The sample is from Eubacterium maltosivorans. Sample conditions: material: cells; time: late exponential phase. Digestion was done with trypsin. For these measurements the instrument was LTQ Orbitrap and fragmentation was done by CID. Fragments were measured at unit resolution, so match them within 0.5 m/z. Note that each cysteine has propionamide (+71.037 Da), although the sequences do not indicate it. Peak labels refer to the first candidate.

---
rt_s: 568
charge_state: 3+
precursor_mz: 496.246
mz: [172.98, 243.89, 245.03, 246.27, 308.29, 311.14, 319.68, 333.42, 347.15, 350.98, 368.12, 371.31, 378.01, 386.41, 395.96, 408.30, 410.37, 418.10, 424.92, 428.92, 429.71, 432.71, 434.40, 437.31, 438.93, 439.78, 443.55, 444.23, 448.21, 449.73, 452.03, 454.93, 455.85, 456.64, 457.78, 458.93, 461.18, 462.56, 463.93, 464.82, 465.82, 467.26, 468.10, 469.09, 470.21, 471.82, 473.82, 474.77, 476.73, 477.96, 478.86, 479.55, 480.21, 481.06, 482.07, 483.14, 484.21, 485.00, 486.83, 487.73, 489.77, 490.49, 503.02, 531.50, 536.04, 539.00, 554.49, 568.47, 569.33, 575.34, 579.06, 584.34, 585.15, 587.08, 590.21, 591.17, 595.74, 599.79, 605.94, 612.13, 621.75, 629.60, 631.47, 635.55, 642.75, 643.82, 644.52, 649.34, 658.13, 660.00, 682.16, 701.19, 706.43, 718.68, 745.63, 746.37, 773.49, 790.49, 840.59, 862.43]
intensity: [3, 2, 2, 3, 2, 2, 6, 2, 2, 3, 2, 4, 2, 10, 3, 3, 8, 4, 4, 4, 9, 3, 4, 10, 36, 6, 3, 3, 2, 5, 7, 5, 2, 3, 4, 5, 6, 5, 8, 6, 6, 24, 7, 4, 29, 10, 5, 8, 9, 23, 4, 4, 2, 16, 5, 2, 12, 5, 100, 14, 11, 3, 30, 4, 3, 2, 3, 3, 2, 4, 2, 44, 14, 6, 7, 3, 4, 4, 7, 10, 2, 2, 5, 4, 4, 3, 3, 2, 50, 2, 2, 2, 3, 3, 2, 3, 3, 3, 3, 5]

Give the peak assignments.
[(631.47, "y5+"), (467.26, "y8++"), (503.02, "y9++"), (584.34, "y10++"), (658.13, "y11++"), (438.93, "y11+++"), (172.98, "b2+"), (484.21, "b9-NH3++ or b9-H2O++")]

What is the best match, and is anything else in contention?
GDFYANTSKEKAR, confident

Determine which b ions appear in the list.
b2.

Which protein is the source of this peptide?
XRE family transcriptional regulator (CPZ25_005370, A0A4P9C5X8), residues 173 to 185.

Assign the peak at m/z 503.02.
The signal at m/z 503.02 is annotated y9++: the last 9 residues (ANTSKEKAR), charge 2+.

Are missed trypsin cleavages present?
Missed after K9 and K11; count 2.